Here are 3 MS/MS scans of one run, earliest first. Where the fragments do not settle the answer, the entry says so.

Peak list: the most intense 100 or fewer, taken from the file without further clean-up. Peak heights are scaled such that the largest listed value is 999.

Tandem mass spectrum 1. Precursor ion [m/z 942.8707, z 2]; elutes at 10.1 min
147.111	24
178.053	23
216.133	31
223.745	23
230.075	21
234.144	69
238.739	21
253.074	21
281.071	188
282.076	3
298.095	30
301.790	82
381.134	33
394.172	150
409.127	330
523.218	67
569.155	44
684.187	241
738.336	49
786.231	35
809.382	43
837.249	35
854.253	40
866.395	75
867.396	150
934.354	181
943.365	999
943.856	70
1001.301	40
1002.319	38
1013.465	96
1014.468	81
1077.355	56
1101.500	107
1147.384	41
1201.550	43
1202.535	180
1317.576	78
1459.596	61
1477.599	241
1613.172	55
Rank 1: C[Pyro-carbamidomethyl]HQC[Carbamidomethyl]DTSFGASKEC[Carbamidomethyl]SK, 0.75
Peak identities:
ion	m/z
y1	147.111
y2	234.144
y3	394.172
y4	523.218
y6	738.336
y7	809.382
y8	866.395
y9	1013.465
y11	1201.550
b2	281.071
b3	409.127
b4	569.155
b5	684.187
b10	1147.384
y2-H2O	216.133
y13-NH3	1459.596
b7-H2O	854.253
b8-H2O	1001.301
b8-NH3	1002.319
a2	253.074
a3	381.134
p-NH3 2+	934.354
b2 M+1	282.076
y9 M+1	1014.468

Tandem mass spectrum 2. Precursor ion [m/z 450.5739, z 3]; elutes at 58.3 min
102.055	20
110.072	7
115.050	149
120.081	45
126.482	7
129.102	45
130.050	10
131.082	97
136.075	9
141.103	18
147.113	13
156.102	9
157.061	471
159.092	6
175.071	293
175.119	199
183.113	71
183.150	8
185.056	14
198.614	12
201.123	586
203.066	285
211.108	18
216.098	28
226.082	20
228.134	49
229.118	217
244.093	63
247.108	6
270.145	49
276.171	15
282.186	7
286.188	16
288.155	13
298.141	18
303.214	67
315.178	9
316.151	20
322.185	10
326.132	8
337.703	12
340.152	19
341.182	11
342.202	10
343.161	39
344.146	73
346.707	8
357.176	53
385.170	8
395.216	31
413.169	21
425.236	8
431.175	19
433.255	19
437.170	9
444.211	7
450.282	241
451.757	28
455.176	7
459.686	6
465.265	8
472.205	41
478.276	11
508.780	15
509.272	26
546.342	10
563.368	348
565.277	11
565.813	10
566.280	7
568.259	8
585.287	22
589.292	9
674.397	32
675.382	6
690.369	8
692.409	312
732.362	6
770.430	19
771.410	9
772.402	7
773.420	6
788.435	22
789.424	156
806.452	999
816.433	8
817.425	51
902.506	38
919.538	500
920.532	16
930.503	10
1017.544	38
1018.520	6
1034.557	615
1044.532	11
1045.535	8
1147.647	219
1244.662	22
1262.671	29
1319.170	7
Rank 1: SDLDINELFKR, 0.99
Precursor error: +0.9 ppm | Share of listed intensity explained: 78% | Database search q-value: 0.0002 | Peptide ends: one end was not made by the enzyme
Peak identities:
ion	m/z
y1	175.119
y2	303.214
y4	563.368
y4 2+	282.186
y5	692.409
y5 2+	346.707
y6	806.452
y7	919.538
y8	1034.557
y9	1147.647
y10	1262.671
b2	203.066
b3	316.151
b4	431.175
y2-NH3	286.188
y3-NH3	433.255
y4-NH3	546.342
y5-H2O	674.397
y5-NH3	675.382
y5-H2O 2+	337.703
y6-H2O	788.435
y6-NH3	789.424
y6-NH3 2+	395.216
y7-NH3	902.506
y8-NH3	1017.544
y8-H2O 2+	508.780
y8-NH3 2+	509.272
y9-NH3 2+	565.813
y10-H2O	1244.662
b2-H2O	185.056
b3-H2O	298.141
b4-H2O	413.169
a2	175.071
a3	288.155
internal-DL-CO	201.123
internal-NE-CO	216.098
internal-NE-H2O	226.082
internal-IN	228.134
internal-DL	229.118
internal-NE	244.093
internal-FK	276.171
internal-LDI	342.202
internal-DIN	343.161
internal-DLD	344.146
internal-INE	357.176
internal-DINE	472.205
imm. E	102.055
imm. F	120.081

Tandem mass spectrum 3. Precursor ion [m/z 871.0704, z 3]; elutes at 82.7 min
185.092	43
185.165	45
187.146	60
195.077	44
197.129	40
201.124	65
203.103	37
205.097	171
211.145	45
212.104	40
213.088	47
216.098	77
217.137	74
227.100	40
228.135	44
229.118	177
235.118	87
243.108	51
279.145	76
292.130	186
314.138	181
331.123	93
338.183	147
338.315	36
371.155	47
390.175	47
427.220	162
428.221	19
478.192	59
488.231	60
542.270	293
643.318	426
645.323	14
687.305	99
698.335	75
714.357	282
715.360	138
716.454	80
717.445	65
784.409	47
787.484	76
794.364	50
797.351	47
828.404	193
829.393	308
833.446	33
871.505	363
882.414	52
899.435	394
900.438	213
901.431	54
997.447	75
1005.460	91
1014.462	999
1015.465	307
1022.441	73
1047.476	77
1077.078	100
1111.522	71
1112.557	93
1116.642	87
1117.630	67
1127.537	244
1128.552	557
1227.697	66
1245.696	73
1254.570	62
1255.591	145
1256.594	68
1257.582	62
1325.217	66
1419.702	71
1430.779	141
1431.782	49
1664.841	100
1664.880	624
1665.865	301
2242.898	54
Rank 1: ETTIDGVSQDFYQLN[Deamidated]ANATGFYR, 0.90
Precursor error: +0.7 ppm | Share of listed intensity explained: 52% | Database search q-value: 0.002
Peak identities:
ion	m/z
y2	338.183
y4	542.270
y5	643.318
y6	714.357
y7	828.404
y8	899.435
y9	1014.462
y10	1127.537
y11	1255.591
y8-NH3	882.414
y9-NH3	997.447
b2-H2O	213.088
b3-H2O	314.138
b4-H2O	427.220
b7-H2O	698.335
a2	203.103
internal-ID-CO	201.124
internal-GF	205.097
internal-SQ	216.098
internal-ID	229.118
internal-YQ	292.130
internal-SQD	331.123
internal-SQDF	478.192
b4-H2O M+1	428.221
y6 M+1	715.360
y8 M+1	900.438
y9 M+1	1015.465
y11 M+1	1256.594

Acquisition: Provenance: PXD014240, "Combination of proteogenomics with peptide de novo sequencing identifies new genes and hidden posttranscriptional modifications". The sample was taken from Sordaria macrospora. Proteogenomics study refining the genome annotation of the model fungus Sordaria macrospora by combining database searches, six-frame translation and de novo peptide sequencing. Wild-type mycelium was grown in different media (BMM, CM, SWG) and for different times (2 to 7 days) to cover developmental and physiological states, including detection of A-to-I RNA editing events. Recorded for this sample: strain: R19027 (wild type); genotype: wild type; genome: PRJNA391581; material: mycelium; time: 7 days; medium: BMM liquid medium; method: trypsin digestion, pH 8. Digestion of the proteins employed trypsin.